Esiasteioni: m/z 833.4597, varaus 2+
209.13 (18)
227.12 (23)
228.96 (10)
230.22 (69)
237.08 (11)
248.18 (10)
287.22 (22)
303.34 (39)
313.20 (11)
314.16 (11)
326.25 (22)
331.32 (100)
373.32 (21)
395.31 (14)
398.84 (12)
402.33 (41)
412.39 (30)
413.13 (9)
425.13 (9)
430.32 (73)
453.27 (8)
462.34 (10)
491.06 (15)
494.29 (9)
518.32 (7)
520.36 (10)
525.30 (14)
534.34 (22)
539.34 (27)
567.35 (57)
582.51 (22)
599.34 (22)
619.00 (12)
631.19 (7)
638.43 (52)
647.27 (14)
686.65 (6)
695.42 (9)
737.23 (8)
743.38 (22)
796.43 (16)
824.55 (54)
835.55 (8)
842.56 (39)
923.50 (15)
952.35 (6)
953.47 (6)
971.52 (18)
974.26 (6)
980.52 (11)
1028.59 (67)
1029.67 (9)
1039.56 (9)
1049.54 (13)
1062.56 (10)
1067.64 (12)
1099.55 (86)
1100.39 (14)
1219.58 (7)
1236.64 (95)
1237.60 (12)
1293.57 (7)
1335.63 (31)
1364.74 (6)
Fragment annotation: 303.34 a1+, 331.32 b1+, 373.32 y3+, 402.33 a2+, 412.39 b2-H2O+, 430.32 b2+, 462.34 b7++, 534.34 b9++, 539.34 a3+, 567.35 b3+, 599.34 y5+, 619.00 y12++, 638.43 b4+, 695.42 b5+, 743.38 y7+, 796.43 a6+, 842.56 y8+, 923.50 b7+, 953.47 y9-H2O+, 971.52 y9+, 980.52 b8+, 1028.59 y10+, 1029.67 y10+ isotope, 1039.56 a9+, 1049.54 b9-H2O+, 1067.64 b9+, 1099.55 y11+, 1100.39 y11+ isotope, 1219.58 y12-NH3+, 1236.64 y12+, 1237.60 y12+ isotope, 1293.57 b11+, 1335.63 y13+, 1364.74 a12+
Best match: (+229.16)-TVHAGEVGSPEVVR [high, 99%]
Modifications: a TMT 6/10/11-plex tag on the N-terminus
Chemical formula: C69[13C]4H121N20[15N]O23
Explained intensity: 69%
Bonds covered: 10 of 13
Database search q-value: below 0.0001
Protein match: Adenosine deaminase (Ada, P03958)
Observed mass: 1664.905 Da
Order not shown by the fragments: P10-E11, V12-R14

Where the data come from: The sample is from Mus musculus. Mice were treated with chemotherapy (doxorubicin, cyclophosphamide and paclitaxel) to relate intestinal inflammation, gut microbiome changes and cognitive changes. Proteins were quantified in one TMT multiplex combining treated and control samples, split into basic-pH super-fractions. Digestion was done with trypsin. Mass spectrometer: Orbitrap Eclipse. MS2 resolution: low (0.5 m/z tolerance).